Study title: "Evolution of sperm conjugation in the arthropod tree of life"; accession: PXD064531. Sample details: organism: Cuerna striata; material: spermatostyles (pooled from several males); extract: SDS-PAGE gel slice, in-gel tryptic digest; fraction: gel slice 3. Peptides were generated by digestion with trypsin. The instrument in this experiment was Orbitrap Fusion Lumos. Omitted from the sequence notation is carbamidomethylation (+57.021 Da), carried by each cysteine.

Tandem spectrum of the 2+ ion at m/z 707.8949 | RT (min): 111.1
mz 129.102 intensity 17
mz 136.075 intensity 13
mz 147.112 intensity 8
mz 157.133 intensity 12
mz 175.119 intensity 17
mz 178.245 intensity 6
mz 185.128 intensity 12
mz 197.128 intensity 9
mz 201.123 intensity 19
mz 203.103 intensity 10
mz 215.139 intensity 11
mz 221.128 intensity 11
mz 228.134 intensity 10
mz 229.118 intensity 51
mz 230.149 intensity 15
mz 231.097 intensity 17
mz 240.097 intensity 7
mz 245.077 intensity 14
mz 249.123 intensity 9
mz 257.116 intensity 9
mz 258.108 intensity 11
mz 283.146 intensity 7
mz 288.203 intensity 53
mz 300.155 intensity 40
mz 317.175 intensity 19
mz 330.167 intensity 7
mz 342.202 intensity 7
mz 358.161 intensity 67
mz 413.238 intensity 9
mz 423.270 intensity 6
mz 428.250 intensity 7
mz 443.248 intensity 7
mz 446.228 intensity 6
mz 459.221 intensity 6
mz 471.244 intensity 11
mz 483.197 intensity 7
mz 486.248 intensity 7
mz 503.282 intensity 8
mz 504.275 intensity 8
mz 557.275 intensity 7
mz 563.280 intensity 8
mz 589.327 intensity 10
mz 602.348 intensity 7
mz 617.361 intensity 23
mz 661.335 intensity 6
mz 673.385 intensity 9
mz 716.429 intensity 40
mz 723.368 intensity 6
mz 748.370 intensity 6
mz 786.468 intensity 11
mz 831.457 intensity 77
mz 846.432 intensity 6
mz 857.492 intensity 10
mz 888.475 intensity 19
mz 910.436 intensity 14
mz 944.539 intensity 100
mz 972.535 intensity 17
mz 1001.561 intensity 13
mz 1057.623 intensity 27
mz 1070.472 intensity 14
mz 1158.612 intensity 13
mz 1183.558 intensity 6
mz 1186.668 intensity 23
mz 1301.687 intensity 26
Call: IDEIIDVITDLR (confidence 99%)
Modifications: none
Formula: C62H107N15O22
Cleavages seen: 10 of 11
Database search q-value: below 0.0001
Protein: glutathione transferase (g.28539, A0A1B6EPW4)
Protein positions: 92-103
Explained peaks: y1 = 175.119 | internal IT-H2O = 197.128 | a2 = 201.123 | internal IT = 215.139 | b2 = 229.118 | internal DE = 245.077 | y2 = 288.203 | a3 = 330.167 | internal IID = 342.202 | b3 = 358.161 | a4 = 443.248 | b4 = 471.244 | y4 = 504.275 | y5 = 617.361 | y6 = 716.429 | y7 = 831.457 | y8 = 944.539 | y9 = 1057.623 | y10 = 1186.668 | y11 = 1301.687